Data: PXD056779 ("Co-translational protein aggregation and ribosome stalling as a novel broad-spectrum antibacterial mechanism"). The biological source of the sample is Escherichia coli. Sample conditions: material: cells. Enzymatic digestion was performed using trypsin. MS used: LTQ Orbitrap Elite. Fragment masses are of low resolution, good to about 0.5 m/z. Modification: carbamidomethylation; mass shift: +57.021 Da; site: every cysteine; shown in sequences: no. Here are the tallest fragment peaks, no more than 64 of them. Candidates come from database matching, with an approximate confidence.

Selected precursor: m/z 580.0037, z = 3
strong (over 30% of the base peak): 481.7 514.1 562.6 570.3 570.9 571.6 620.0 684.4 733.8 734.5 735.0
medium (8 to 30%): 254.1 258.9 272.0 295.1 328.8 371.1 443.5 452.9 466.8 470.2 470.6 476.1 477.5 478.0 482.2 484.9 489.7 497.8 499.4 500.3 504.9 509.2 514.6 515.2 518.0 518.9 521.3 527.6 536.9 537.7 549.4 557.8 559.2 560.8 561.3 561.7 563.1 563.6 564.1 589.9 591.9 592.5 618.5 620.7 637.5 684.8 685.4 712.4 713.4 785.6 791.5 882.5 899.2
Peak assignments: 785.6 -> y6; 514.1 -> y9 2+; 570.3 -> y10 2+; 620.0 -> y11 2+; 684.4 -> y12 2+; 733.8 -> y13 2+; 371.1 -> b4; 500.3 -> b5; 712.4 -> b7; 477.5 -> b10 2+
Call: SAIVEVLSPGQRPTKR
Conf.: near certain, 99%
Formula: C75H132N24O23; Calculated monoisotopic mass: 1736.9897 Da; Error: -0.3 ppm; Bond coverage: 6 of 15; Taxon: Escherichia coli; Neutral mass: 1736.989 Da